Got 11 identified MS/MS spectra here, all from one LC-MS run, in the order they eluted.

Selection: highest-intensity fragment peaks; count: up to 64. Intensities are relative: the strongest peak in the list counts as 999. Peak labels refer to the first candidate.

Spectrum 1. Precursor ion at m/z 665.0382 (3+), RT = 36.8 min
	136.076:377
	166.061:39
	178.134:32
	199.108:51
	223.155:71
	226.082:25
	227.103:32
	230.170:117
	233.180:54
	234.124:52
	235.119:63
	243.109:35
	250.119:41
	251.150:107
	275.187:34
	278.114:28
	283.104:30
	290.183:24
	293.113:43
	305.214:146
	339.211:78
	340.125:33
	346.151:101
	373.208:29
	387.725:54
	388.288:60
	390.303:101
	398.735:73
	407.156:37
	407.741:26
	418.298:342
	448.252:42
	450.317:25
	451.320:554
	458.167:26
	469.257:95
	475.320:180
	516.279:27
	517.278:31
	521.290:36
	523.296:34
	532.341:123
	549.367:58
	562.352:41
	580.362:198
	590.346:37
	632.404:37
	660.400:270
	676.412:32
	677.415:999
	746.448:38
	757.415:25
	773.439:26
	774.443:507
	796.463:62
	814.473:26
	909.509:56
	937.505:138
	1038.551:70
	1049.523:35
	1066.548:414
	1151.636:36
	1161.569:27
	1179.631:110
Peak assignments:
m/z 136.076: Y immonium
m/z 199.108: int(PE-CO)
m/z 223.155: int(LH-CO)
m/z 227.103: int(PE)
m/z 235.119: int(HP)
m/z 243.109: int(QN)
m/z 250.119: int(NY-CO)
m/z 251.150: int(LH)
m/z 278.114: int(NY)
m/z 293.113: int(YE)
m/z 305.214: whole tag
m/z 339.211: y3++
m/z 390.303: a1+
m/z 398.735: y4-H2O++
m/z 407.156: int(NYE)
m/z 407.741: y4++
m/z 418.298: b1+
m/z 451.320: y1+
m/z 475.320: b2+
m/z 532.341: b3+
m/z 562.352: y2-H2O+
m/z 580.362: y2+
m/z 632.404: a4+
m/z 660.400: b4+
m/z 677.415: y3+
m/z 746.448: a5+
m/z 757.415: b5-NH3+
m/z 774.443: b5+
m/z 796.463: y4-H2O+
m/z 814.473: y4+
m/z 909.509: a6+
m/z 937.505: b6+
m/z 1038.551: a7+
m/z 1049.523: b7-NH3+
m/z 1066.548: b7+
m/z 1151.636: a8+
m/z 1179.631: b8+
Best match: (+304.21)-LGGQNYELHPEK(+304.21) (prob. 0.99)
Intensity explained: 83%
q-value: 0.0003
Protein match: Cathepsin D (Ctsd, P24268)
Precursor neutral mass: 1992.093 Da

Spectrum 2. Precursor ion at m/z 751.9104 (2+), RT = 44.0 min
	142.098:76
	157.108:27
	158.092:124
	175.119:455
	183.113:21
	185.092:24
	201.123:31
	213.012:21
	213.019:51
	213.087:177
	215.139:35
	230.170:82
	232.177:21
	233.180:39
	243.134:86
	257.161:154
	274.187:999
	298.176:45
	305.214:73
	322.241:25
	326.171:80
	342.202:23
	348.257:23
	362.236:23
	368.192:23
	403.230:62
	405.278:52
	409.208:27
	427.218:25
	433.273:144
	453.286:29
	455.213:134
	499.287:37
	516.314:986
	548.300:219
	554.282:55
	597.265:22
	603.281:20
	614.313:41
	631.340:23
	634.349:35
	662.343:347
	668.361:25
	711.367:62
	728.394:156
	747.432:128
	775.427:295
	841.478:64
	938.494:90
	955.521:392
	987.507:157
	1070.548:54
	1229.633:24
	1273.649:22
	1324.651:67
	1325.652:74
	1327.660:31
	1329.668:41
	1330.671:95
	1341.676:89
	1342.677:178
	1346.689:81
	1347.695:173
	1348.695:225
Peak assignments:
m/z 157.108: y1-H2O+
m/z 158.092: y1-NH3+
m/z 175.119: y1+
m/z 185.092: int(PD-CO)
m/z 213.087: int(PD)
m/z 215.139: int(IE-CO)
m/z 243.134: int(IE)
m/z 257.161: y2-NH3+
m/z 274.187: y2+
m/z 305.214: whole tag
m/z 326.171: int(LPD)
m/z 342.202: int(IEV)
m/z 403.230: y3+
m/z 405.278: a1+
m/z 433.273: b1+
m/z 455.213: int(PDIE)
m/z 499.287: y4-NH3+
m/z 516.314: y4+
m/z 548.300: b2+
m/z 554.282: int(PDIEV)
m/z 614.313: y5-NH3+
m/z 631.340: y5+
m/z 634.349: a3+
m/z 662.343: b3+
m/z 711.367: y6-NH3+
m/z 728.394: y6+
m/z 747.432: a4+
m/z 775.427: b4+
m/z 841.478: y7+
m/z 938.494: y8-NH3+
m/z 955.521: y8+
m/z 987.507: b6+
m/z 1070.548: y9+
m/z 1229.633: b8+
Best match: (+304.21)-QDNLPDIEVR (prob. 0.99)
Intensity explained: 77%
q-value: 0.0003
Protein match: RCG34143 (Krt222, A6HIX3)
Precursor neutral mass: 1501.806 Da

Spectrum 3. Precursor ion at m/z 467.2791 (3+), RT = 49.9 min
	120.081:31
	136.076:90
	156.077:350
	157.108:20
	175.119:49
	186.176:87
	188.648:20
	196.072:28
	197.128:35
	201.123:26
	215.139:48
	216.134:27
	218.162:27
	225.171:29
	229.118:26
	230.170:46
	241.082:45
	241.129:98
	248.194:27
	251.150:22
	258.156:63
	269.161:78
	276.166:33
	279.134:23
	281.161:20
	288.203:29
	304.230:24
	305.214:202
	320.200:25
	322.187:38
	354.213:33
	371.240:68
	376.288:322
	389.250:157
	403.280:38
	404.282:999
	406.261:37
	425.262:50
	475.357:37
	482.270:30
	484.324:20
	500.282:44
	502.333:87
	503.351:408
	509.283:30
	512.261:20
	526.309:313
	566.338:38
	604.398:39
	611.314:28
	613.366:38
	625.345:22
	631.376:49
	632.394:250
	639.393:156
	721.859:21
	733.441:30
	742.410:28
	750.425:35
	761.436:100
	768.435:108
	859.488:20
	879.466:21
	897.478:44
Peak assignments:
m/z 156.077: y1+
m/z 197.128: int(LT-H2O)
m/z 201.123: int(VE-CO)
m/z 215.139: int(LT)
m/z 229.118: int(VE)
m/z 251.150: y2-H2O+
m/z 258.156: int(TR)
m/z 269.161: y2+
m/z 305.214: whole tag
m/z 320.200: y5++
m/z 371.240: int(LTR)
m/z 376.288: a1+
m/z 404.282: b1+
m/z 425.262: y3+
m/z 475.357: a2+
m/z 484.324: int(LTRI)
m/z 500.282: int(ELTR)
m/z 503.351: b2+
m/z 509.283: y4-NH3+
m/z 526.309: y4+
m/z 566.338: b7++
m/z 604.398: a3+
m/z 632.394: b3+
m/z 639.393: y5+
m/z 733.441: a4+
m/z 750.425: y6-H2O+
m/z 761.436: b4+
m/z 768.435: y6+
m/z 879.466: y7-H2O+
m/z 897.478: y7+
Best match: (+304.21)-VVEELTRIH (prob. 0.99)
Intensity explained: 74%
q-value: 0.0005
Protein match: DNA damage-binding protein 1 (Ddb1, Q9ESW0)
Precursor neutral mass: 1398.815 Da

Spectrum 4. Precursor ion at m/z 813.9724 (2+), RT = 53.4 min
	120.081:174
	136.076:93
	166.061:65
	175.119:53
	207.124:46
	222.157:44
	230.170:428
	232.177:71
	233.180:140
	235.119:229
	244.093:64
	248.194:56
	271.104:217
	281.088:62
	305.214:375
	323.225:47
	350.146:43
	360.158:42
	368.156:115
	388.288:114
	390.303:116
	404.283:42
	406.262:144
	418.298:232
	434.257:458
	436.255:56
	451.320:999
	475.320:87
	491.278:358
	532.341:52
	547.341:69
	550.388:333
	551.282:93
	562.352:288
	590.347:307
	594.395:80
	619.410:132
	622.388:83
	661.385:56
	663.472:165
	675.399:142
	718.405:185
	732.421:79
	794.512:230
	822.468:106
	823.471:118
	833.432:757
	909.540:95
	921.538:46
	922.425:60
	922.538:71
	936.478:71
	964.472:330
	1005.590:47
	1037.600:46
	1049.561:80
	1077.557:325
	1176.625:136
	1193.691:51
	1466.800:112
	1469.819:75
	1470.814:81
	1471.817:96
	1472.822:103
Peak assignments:
m/z 244.093: int(QD)
m/z 305.214: whole tag
m/z 360.158: int(DML)
m/z 406.262: a1+
m/z 434.257: b1+
m/z 451.320: y1+
m/z 491.278: b2+
m/z 550.388: y2+
m/z 562.352: a3+
m/z 590.347: b3+
m/z 663.472: y3+
m/z 718.405: b4+
m/z 794.512: y4+
m/z 833.432: b5+
m/z 909.540: y5+
m/z 936.478: a6+
m/z 964.472: b6+
m/z 1037.600: y6+
m/z 1049.561: a7+
m/z 1077.557: b7+
m/z 1176.625: b8+
m/z 1193.691: y8+
Best match: (+304.21)-EGVQDMLVK(+304.21) (prob. 0.99)
Intensity explained: 58%
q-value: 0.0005
Protein match: Small G protein signaling modulator 3 (Sgsm3, Q6P6R7)
Precursor neutral mass: 1625.930 Da

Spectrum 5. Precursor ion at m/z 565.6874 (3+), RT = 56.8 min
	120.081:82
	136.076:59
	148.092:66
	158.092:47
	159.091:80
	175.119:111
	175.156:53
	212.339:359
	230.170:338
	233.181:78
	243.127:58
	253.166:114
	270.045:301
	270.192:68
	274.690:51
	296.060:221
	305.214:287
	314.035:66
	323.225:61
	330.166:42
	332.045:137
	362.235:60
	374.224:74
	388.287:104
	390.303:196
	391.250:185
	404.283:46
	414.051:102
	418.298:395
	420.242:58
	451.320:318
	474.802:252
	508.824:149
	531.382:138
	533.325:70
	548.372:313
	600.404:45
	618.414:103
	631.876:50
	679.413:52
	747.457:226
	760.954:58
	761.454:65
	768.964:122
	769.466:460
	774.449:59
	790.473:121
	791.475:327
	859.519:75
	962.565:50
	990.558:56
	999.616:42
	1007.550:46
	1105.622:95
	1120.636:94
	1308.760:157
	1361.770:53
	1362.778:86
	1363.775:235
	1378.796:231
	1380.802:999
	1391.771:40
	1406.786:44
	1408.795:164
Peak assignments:
m/z 274.690: y2++
m/z 305.214: whole tag
m/z 330.166: int(ISE)
m/z 390.303: a1+
m/z 418.298: b1+
m/z 451.320: y1+
m/z 474.802: y5++
m/z 508.824: b6++
m/z 531.382: b2+
m/z 548.372: y2+
m/z 600.404: b3-H2O+
m/z 618.414: b3+
m/z 679.413: y3+
m/z 747.457: b4+
m/z 999.616: b6-NH3+
Best match: (+304.21)-IISELRMPK(+304.21) (prob. 0.99)
Intensity explained: 28%
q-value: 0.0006
Precursor neutral mass: 1694.040 Da

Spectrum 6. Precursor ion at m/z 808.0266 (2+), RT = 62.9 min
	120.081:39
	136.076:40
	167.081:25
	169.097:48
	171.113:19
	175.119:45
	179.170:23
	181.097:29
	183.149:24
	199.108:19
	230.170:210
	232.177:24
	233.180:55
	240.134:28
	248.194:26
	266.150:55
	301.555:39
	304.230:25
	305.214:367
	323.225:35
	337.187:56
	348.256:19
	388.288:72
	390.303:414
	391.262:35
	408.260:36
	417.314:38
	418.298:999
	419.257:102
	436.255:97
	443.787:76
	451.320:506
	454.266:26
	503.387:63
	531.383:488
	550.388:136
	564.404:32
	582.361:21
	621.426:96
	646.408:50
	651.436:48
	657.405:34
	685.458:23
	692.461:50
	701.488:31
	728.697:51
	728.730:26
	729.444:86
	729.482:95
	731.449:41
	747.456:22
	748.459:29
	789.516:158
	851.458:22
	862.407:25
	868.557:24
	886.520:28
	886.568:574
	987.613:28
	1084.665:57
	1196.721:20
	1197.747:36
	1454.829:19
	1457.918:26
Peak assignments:
m/z 169.097: int(PA)
m/z 171.113: int(AV)
m/z 181.097: int(PT-H2O)
m/z 199.108: int(PT)
m/z 240.134: int(PAA)
m/z 266.150: int(PPA)
m/z 305.214: whole tag
m/z 337.187: int(PPAA)
m/z 390.303: a1+
m/z 418.298: b1+
m/z 436.255: int(PPAAV)
m/z 443.787: y6++
m/z 451.320: y1+
m/z 503.387: a2+
m/z 531.383: b2+
m/z 550.388: y2+
m/z 621.426: y3+
m/z 692.461: y4+
m/z 701.488: a4+
m/z 729.482: b4+
m/z 789.516: y5+
m/z 886.568: y6+
m/z 987.613: y7+
m/z 1084.665: y8+
m/z 1197.747: y9+
Best match: (+304.21)-ILPTPPAAVK(+304.21) (prob. 0.99)
Intensity explained: 74%
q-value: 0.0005
Precursor neutral mass: 1614.039 Da

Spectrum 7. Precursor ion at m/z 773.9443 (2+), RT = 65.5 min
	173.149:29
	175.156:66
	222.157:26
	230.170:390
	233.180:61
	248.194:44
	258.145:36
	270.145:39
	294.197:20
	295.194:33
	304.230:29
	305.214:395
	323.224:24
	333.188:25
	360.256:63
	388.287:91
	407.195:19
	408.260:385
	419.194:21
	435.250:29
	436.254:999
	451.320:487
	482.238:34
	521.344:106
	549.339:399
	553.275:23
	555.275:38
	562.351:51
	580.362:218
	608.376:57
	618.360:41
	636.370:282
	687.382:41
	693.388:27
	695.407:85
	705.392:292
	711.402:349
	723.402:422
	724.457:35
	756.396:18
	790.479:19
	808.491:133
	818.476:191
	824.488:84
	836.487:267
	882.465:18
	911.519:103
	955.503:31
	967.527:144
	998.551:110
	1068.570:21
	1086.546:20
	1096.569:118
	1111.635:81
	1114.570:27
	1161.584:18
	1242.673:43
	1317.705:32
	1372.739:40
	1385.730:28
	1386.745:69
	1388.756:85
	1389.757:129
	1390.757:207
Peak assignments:
m/z 305.214: whole tag
m/z 408.260: a1+
m/z 419.194: int(SSIM)
m/z 436.254: b1+
m/z 451.320: y1+
m/z 521.344: a2+
m/z 549.339: b2+
m/z 562.351: y2-H2O+
m/z 580.362: y2+
m/z 608.376: a3+
m/z 618.360: b3-H2O+
m/z 636.370: b3+
m/z 693.388: y3-H2O+
m/z 695.407: a4+
m/z 705.392: b4-H2O+
m/z 711.402: y3+
m/z 723.402: b4+
m/z 808.491: a5+
m/z 818.476: b5-H2O+
m/z 824.488: y4+
m/z 836.487: b5+
m/z 911.519: y5+
m/z 967.527: b6+
m/z 998.551: y6+
m/z 1068.570: a7+
m/z 1096.569: b7+
m/z 1111.635: y7+
Best match: (+304.21)-MLSSIMEK(+304.21) (prob. 0.99)
Intensity explained: 75%
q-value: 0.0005
Precursor neutral mass: 1545.874 Da

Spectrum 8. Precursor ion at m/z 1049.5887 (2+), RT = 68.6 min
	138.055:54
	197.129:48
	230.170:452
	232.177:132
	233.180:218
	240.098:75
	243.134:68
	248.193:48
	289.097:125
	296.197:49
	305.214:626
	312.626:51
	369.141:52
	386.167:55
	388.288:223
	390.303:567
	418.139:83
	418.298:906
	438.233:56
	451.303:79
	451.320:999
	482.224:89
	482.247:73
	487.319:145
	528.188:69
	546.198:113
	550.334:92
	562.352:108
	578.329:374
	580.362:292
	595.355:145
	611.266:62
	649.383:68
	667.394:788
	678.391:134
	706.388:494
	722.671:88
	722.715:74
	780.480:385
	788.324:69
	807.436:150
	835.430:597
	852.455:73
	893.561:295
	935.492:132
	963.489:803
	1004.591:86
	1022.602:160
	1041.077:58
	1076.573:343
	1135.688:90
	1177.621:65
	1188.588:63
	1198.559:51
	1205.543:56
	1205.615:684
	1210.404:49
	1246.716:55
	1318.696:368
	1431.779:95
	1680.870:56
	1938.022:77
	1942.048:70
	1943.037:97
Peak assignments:
m/z 243.134: int(LE)
m/z 289.097: int(C(+57.02)Q)
m/z 305.214: whole tag
m/z 386.167: int(QEQ)
m/z 390.303: a1+
m/z 418.139: int(C(+57.02)QE)
m/z 418.298: b1+
m/z 451.320: y1+
m/z 546.198: int(C(+57.02)QEQ)
m/z 550.334: a2+
m/z 562.352: y2-H2O+
m/z 578.329: b2+
m/z 580.362: y2+
m/z 649.383: y3-H2O+
m/z 667.394: y3+
m/z 678.391: a3+
m/z 706.388: b3+
m/z 780.480: y4+
m/z 807.436: a4+
m/z 835.430: b4+
m/z 893.561: y5+
m/z 935.492: a5+
m/z 963.489: b5+
m/z 1004.591: y6-H2O+
m/z 1022.602: y6+
m/z 1041.077: p-NH3++
m/z 1076.573: b6+
m/z 1135.688: y7+
m/z 1177.621: a7+
m/z 1188.588: b7-NH3+
m/z 1205.615: b7+
m/z 1246.716: y8-NH3+
m/z 1318.696: b8+
m/z 1431.779: b9+
m/z 1680.870: y11+
Best match: (+304.21)-LC(+57.02)QEQLELLSEK(+304.21) (prob. 0.99)
Intensity explained: 79%
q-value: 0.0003
Protein match: Caspase activity and apoptosis inhibitor 1 (Caap1, G3V6Y7)
Precursor neutral mass: 2097.163 Da

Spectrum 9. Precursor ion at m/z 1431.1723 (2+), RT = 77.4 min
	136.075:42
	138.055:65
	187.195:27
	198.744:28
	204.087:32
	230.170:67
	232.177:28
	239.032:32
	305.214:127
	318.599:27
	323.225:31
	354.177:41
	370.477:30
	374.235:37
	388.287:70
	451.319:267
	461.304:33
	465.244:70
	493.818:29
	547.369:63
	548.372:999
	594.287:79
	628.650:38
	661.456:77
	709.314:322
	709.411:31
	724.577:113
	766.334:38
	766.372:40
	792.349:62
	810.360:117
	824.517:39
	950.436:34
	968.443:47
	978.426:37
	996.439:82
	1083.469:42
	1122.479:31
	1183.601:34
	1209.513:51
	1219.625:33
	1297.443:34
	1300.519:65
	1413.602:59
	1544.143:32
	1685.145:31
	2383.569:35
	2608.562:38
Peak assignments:
m/z 136.075: Y immonium
m/z 305.214: whole tag
m/z 451.319: y1+
m/z 465.244: b1+
m/z 548.372: y2+
m/z 594.287: b2+
m/z 661.456: y3+
m/z 709.314: b3+
m/z 792.349: b4-H2O+
m/z 810.360: b4+
m/z 824.517: y4+
m/z 968.443: a5+
m/z 978.426: b5-H2O+
m/z 996.439: b5+
m/z 1083.469: b6+
m/z 1122.479: b7-H2O+
m/z 1300.519: b8+
m/z 1413.602: b9+
Best match: (+304.21)-C(+57.02)EDTWSGC(+57.02)IMGDTGYYLPK(+304.21) (prob. 0.99)
Intensity explained: 68%
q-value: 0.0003
Precursor neutral mass: 2860.330 Da

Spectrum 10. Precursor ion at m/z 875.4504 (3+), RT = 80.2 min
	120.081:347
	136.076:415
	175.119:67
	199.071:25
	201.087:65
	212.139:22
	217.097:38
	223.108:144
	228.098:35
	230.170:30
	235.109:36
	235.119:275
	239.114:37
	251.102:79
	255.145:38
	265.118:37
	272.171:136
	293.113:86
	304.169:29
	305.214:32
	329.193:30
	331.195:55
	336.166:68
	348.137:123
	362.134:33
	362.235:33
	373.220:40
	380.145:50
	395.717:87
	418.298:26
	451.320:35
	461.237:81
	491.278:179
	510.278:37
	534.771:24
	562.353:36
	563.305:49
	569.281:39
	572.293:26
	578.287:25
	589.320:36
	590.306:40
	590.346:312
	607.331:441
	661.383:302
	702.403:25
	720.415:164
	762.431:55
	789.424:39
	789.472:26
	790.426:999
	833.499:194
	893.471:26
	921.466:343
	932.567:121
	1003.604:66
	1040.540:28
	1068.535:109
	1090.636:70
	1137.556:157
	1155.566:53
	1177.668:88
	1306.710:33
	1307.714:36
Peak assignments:
m/z 120.081: F immonium
m/z 136.076: Y immonium
m/z 175.119: y1+
m/z 201.087: int(AE)
m/z 217.097: int(FS-H2O)
m/z 223.108: int(SY-CO)
m/z 235.109: int(FS)
m/z 235.119: int(PH)
m/z 239.114: int(HT)
m/z 251.102: int(SY)
m/z 255.145: y2-NH3+
m/z 265.118: int(YE-CO)
m/z 272.171: y2+
m/z 293.113: int(YE)
m/z 304.169: y5++
m/z 305.214: whole tag
m/z 336.166: int(PHT)
m/z 362.134: int(SYE-H2O)
m/z 362.235: b1+
m/z 373.220: y3+
m/z 380.145: int(SYE)
m/z 491.278: b2+
m/z 510.278: y4+
m/z 562.353: a3+
m/z 589.320: y5-H2O+
m/z 590.306: y5-NH3+
m/z 590.346: b3+
m/z 607.331: y5+
m/z 661.383: b4+
m/z 702.403: y6-H2O+
m/z 720.415: y6+
m/z 762.431: a5+
m/z 790.426: b5+
m/z 833.499: y7+
m/z 893.471: a6+
m/z 921.466: b6+
m/z 932.567: y8+
m/z 1003.604: y9+
m/z 1040.540: a7+
m/z 1068.535: b7+
m/z 1090.636: y10+
m/z 1137.556: b8-H2O+
m/z 1155.566: b8+
m/z 1177.668: y11+
m/z 1306.710: y12+
m/z 1307.714: y12+ 13C
Best match: (+304.21)-GEVAEMFSYESSAVILPHTPR (prob. 0.99)
Intensity explained: 89%
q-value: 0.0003
Protein match: MCTS family member 2 (Hm13, A0A8I6A6G8)
Precursor neutral mass: 2623.329 Da

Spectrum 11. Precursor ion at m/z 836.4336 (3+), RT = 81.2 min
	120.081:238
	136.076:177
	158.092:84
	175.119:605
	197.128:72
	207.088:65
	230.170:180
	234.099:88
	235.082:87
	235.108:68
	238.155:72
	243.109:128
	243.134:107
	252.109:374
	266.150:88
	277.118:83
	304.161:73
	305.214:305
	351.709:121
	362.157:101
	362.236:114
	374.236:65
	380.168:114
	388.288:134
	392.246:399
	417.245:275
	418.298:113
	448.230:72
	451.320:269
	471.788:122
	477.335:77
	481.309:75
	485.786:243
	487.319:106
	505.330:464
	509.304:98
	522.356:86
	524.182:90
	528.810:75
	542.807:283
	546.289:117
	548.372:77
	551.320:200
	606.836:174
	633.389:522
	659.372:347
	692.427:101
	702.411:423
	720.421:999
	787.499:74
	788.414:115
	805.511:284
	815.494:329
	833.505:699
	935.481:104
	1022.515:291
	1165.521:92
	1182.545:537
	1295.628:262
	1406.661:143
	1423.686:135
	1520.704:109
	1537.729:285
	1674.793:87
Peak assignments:
m/z 120.081: F immonium
m/z 158.092: y1-NH3+
m/z 175.119: y1+
m/z 235.108: int(SF)
m/z 243.109: int(NQ)
m/z 243.134: int(EI)
m/z 252.109: int(HN)
m/z 277.118: int(FE)
m/z 304.161: y2+
m/z 305.214: whole tag
m/z 380.168: int(HNQ)
m/z 392.246: b1+
m/z 417.245: y3+
m/z 477.335: a2+
m/z 485.786: b6++
m/z 487.319: b2-H2O+
m/z 505.330: b2+
m/z 524.182: int(C(+57.02)SFE)
m/z 542.807: b7++
m/z 546.289: y4+
m/z 606.836: b8++
m/z 633.389: b3+
m/z 659.372: y5+
m/z 692.427: a4+
m/z 702.411: b4-H2O+
m/z 720.421: b4+
m/z 788.414: y6+
m/z 805.511: a5+
m/z 815.494: b5-H2O+
m/z 833.505: b5+
m/z 935.481: y7+
m/z 1022.515: y8+
m/z 1165.521: y9-NH3+
m/z 1182.545: y9+
m/z 1295.628: y10+
m/z 1406.661: y11-NH3+
m/z 1423.686: y11+
m/z 1520.704: y12-NH3+
m/z 1537.729: y12+
m/z 1674.793: y13+
Best match: (+304.21)-SIQSLHNQIC(+57.02)SFEIEIER (prob. 0.99)
Intensity explained: 80%
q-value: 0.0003
Protein match: TNF receptor-associated factor (Traf3, A0A0G2K7X2)
Precursor neutral mass: 2506.279 Da

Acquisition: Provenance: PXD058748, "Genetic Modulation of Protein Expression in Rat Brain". Species of origin: Rattus norvegicus. Recorded for this sample: material: whole brain. Cleaved with trypsin. Which instrument and fragmentation? Orbitrap Fusion and HCD.